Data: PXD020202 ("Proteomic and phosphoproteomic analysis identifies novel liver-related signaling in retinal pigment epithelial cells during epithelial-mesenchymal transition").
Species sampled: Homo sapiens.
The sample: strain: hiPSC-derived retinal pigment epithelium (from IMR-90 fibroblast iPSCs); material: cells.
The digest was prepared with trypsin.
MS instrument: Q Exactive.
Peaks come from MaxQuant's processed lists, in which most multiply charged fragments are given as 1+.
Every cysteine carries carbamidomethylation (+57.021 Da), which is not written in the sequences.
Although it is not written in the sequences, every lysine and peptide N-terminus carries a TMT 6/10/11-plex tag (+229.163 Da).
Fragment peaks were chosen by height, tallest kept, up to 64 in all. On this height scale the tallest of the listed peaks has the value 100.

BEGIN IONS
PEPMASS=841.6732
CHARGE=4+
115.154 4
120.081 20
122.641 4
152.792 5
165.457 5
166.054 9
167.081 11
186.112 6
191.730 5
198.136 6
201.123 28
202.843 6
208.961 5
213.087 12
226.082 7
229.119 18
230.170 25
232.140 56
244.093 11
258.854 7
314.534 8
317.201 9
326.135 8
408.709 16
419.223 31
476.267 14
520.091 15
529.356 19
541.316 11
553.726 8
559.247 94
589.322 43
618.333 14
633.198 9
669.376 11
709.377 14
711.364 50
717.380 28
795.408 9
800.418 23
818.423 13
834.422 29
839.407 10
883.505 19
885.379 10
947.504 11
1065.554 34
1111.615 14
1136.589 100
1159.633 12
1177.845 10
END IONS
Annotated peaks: y2 (232.140), y5 (559.247), b4 (709.377), b5^2 (419.223), b7 (1065.554), b8 (1136.589), b9^2 (618.333), b11^2 (711.364), b13^2 (795.408), a1 (317.201), int. ID-28 (201.123), int. DP (213.087), int. ID (229.119), immonium F (120.081), cleaved tag (230.170)
Rank 1: DNLHQIDAVEGPAAFLDILAPPYDPDDGR
ID confidence: 90%
PTMs: only the fixed ones
Formula: C147[13C]4H228N37[15N]O49
Calculated monoisotopic mass: 3362.6622 Da
Precursor error: +0.4 ppm
Matched intensity: 54%
Bonds covered: 9 of 28
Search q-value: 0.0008
Species: Homo sapiens
Order taken from the database: D1-H4, I6-D7, E10-G11, P12-A13, A14-D24, P25-D27, G28-R29